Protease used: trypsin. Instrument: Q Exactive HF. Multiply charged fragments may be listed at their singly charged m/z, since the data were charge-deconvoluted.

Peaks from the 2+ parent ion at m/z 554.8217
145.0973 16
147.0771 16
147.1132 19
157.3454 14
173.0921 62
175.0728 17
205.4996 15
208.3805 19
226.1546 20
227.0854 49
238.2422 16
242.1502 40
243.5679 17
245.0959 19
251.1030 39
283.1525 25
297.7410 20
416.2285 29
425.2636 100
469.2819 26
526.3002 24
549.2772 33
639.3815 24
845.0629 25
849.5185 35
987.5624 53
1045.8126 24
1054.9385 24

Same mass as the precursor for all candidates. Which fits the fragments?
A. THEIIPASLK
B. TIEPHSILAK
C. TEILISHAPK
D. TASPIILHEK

The answer is D, TASPIILHEK. How many b and y ions does each candidate match? 1 for A, 1 for B, 1 for C and 6 for D.

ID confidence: 0.99
Peaks accounted for: {"a2": 145.0973, "y1": 147.1132, "b2": 173.0921, "y7++": 425.2636, "y4": 526.3002, "y5": 639.3815, "y7": 849.5185}